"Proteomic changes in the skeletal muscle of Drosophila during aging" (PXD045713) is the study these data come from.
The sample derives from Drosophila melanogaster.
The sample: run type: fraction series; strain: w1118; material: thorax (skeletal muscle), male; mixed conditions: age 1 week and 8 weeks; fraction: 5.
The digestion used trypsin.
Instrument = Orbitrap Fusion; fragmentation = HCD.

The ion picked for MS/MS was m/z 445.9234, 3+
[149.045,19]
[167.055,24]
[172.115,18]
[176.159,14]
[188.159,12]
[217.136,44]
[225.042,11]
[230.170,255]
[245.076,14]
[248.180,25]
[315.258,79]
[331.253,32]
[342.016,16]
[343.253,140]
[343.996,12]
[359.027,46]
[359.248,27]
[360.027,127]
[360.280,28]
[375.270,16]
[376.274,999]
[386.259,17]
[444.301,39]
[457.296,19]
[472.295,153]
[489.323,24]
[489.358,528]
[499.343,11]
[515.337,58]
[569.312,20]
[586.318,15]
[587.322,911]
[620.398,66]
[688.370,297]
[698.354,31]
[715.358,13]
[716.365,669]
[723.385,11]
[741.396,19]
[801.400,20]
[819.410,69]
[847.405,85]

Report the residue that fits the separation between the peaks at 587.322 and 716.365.
A difference of 129.043 is observed; it matches glutamate (E), residue mass 129.043.

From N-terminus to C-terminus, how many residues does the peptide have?
Peptide length = 7 residues.

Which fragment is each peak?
{"y1": 376.274, "y2": 489.358, "y3": 620.398, "b1": 343.253, "b2": 472.295, "b3": 587.322, "b4": 716.365, "b5": 847.405, "y1-NH3": 359.248, "b3-H2O": 569.312, "b4-H2O": 698.354, "a1": 315.258, "a2": 444.301, "a4": 688.370, "a5": 819.410, "int ED": 245.076, "intact tag": 230.170}

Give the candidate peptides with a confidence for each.
[TMT6plex]-LEDEMIK[TMT6plex] [near certain]